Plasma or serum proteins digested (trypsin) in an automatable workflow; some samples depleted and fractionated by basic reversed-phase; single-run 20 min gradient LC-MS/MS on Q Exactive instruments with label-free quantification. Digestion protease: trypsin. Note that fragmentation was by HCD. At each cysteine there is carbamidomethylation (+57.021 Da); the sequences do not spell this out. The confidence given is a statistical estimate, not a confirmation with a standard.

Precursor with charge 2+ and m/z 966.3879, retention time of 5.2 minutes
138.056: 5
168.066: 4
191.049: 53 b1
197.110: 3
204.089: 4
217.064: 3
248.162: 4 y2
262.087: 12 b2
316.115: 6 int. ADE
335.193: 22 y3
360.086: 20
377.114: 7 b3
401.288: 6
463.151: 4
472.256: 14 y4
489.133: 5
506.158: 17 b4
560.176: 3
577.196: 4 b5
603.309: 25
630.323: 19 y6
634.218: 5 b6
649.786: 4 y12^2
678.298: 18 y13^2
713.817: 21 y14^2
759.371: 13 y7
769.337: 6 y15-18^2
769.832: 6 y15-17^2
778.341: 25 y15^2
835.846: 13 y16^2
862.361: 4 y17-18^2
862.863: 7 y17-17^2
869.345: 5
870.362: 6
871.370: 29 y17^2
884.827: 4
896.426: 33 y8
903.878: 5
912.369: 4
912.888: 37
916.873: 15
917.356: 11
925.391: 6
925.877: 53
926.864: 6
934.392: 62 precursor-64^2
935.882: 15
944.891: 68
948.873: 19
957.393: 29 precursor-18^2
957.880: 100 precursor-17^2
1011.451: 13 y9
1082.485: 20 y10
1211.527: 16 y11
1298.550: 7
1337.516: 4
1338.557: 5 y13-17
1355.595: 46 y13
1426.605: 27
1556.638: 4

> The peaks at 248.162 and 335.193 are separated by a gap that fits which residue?
Gap 87.031: serine (S), residue mass 87.032.

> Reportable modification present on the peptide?
Yes, the following: carbamylation on the N-terminus and oxidation on M1.

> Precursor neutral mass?
The expression (m/z − 1.00728) × 2 evaluates to 1930.761 Da.

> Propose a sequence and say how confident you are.
1) (+43.01)-M(+15.99)ADEAGSEADHEGTHSTK [99%]

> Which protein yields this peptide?
Fibrinogen alpha chain (FGA, P02671), residues 603 to 620.